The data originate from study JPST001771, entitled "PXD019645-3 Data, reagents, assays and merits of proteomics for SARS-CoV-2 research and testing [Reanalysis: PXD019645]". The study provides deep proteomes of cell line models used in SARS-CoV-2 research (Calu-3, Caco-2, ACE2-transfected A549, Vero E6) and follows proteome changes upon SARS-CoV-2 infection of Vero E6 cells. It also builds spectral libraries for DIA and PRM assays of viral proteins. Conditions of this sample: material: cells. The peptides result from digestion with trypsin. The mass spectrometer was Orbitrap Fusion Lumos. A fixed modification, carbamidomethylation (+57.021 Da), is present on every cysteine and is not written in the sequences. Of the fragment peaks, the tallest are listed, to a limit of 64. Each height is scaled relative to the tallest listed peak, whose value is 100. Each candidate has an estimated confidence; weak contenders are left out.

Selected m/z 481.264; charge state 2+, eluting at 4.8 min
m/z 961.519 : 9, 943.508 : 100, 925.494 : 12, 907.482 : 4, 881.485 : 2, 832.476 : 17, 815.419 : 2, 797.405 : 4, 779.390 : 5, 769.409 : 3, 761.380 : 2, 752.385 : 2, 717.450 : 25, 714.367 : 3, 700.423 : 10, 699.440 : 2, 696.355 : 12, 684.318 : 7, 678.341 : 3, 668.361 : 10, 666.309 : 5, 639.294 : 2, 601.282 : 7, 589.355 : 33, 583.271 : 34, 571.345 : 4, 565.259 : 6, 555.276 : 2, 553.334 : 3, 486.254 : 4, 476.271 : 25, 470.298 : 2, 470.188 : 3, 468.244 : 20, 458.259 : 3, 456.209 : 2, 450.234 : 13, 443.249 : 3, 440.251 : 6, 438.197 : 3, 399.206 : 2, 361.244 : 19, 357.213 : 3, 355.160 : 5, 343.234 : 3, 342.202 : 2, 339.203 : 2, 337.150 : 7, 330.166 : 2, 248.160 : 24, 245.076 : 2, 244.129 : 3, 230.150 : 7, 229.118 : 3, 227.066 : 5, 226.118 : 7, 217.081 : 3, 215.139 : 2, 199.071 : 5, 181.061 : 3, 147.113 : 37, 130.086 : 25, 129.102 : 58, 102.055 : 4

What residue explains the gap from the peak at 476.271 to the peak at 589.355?
The gap equals 113.084 and corresponds to leucine or isoleucine (L/I), which has a residue mass of 113.084.

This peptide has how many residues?
A total of 8 residues.

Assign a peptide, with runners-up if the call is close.
  EDKLDLTK (near certain, 99%)

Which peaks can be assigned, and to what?
- y1, 147.113
- y2, 248.160
- y3, 361.244
- y4, 476.271
- y5, 589.355
- y6, 717.450
- y7, 832.476
- b2, 245.076
- b4, 486.254
- b5, 601.282
- b6, 714.367
- b7, 815.419
- y1-H2O, 129.102
- y1-NH3, 130.086
- y2-H2O, 230.150
- y3-H2O, 343.234
- y4-H2O, 458.259
- y5-H2O, 571.345
- y6-H2O, 699.440
- y6-NH3, 700.423
- b2-H2O, 227.066
- b3-H2O, 355.160
- b4-H2O, 468.244
- b5-H2O, 583.271
- b6-H2O, 696.355
- b7-H2O, 797.405
- b7-H2O^2+, 399.206
- a1, 102.055
- a2, 217.081
- prec, 961.519
- int. LT, 215.139
- int. LD, 229.118
- int. DK, 244.129
- int. DLT, 330.166
- int. LDL, 342.202
- int. DKL, 357.213
- int. LDLT, 443.249
- int. KLDL, 470.298

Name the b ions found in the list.
b2, b4, b5, b6 and b7.